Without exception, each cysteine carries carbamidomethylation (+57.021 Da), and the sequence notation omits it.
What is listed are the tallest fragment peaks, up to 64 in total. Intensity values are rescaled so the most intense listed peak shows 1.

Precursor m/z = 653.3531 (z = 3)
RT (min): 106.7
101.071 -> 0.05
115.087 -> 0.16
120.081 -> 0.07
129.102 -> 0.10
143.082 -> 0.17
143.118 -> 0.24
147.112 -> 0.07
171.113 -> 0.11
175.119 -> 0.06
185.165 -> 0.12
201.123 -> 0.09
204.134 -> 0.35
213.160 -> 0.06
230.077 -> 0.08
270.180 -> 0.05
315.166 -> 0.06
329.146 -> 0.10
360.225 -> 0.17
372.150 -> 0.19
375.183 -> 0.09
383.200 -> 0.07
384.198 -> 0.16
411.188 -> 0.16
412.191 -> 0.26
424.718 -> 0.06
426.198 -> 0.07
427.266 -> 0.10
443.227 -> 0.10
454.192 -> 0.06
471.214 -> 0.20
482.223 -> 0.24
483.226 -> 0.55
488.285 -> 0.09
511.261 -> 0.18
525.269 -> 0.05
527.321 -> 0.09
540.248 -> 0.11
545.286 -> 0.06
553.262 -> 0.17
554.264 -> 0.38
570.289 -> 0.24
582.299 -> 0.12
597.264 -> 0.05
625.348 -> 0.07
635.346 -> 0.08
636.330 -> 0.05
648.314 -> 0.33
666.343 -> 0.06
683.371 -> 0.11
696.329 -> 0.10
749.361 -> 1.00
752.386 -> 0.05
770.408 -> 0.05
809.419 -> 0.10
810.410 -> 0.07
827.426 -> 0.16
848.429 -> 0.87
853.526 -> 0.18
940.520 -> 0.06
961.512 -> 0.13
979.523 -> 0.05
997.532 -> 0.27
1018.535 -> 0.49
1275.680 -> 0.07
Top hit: AANDVVISGIGIVTCQGVGK
Estimated confidence: 65%
Next best: AANDVVISGIGLVTCQGVGK, probability 30%
The I/L forms fit the peaks equally well.
Neutral mass: 1957.037 Da
Interpreted peaks for the leading candidate: y(1) 147.11, y(2) 204.13, y(4) 360.23, y(5) 488.29, y(6) 648.31, y(7) 749.36, y(7)++ 375.18, y(8) 848.43, y(8)++ 424.72, y(9) 961.51, y(10) 1018.54, y(13) 1275.68, b(2) 143.08, b(4) 372.15, b(6) 570.29, b(7) 683.37, b(8) 770.41, b(9) 827.43, b(10) 940.52, b(11) 997.53, y(1)-H2O 129.10, b(5)-NH3 454.19, b(6)-NH3 553.26, b(7)-NH3 666.34, b(8)-H2O 752.39, b(9)-H2O 809.42, b(11)-H2O 979.52, a(2) 115.09, internal GI-CO 143.12, internal GI 171.11, internal VI-CO 185.17, internal IS 201.12, internal VI 213.16, internal ND 230.08, internal GIV 270.18, internal SGIG 315.17, internal NDV 329.15, Q immonium 101.07

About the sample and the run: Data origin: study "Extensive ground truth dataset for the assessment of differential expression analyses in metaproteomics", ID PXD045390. Proteins were subjected to digestion with trypsin. The instrument was Orbitrap Exploris 480, and the fragmentation method was HCD.